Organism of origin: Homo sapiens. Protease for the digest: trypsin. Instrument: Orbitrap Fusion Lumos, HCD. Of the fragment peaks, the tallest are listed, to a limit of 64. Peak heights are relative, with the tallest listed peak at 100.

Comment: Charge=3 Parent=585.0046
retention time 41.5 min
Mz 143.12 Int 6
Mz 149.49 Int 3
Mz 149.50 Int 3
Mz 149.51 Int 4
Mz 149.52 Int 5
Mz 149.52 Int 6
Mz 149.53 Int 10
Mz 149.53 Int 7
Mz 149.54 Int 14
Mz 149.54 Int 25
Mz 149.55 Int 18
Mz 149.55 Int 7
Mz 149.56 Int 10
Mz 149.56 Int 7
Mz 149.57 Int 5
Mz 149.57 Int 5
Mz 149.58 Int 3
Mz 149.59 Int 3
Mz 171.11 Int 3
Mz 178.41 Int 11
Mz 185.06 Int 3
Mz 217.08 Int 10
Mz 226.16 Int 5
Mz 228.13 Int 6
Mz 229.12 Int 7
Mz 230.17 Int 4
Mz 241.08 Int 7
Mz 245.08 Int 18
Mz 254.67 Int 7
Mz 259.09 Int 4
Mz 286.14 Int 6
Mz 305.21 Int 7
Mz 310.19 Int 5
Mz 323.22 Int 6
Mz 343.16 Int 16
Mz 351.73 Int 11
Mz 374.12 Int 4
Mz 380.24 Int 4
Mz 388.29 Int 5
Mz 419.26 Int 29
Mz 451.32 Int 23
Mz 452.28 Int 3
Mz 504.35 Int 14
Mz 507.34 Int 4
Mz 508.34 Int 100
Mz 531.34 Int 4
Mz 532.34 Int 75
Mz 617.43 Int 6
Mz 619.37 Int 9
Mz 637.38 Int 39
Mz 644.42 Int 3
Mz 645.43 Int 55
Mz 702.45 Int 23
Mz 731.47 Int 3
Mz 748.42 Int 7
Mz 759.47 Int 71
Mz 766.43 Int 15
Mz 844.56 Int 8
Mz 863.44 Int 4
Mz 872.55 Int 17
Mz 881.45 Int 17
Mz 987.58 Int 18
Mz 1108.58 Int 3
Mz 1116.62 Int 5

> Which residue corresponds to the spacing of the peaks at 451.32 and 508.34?
The residue matching the gap of 57.02 is glycine (G), residue mass 57.02.

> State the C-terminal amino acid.
Lysine, K.

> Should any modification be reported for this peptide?
Yes. Modification list: a TMTpro tag on the N-terminus and a TMTpro tag on K11.

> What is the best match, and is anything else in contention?
(tmtpro)-NIIGGLDEEGK(tmtpro)
Match probability: 99%
Lower-ranked matches: none

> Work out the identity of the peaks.
IG-28 internal = 143.12, IG internal = 171.11, DE-28 internal = 217.08, y1^2 = 226.16, IGG internal = 228.13, LD internal = 229.12, EE-18 internal = 241.08, DE internal = 245.08, y2^2 = 254.67, EE internal = 259.09, GLD internal = 286.14, intact tag = 305.21, y3-18^2 = 310.19, GGLD internal = 343.16, DEE internal = 374.12, b1 = 419.26, y1 = 451.32, a2 = 504.35, y2 = 508.34, b2 = 532.34, a3 = 617.43, y3-18 = 619.37, y3 = 637.38, b3 = 645.43, b4 = 702.45, a5 = 731.47, y4-18 = 748.42, b5 = 759.47, y4 = 766.43, a6 = 844.56, y5-18 = 863.44, b6 = 872.55, y5 = 881.45, b7 = 987.58, y8 = 1108.58, b8 = 1116.62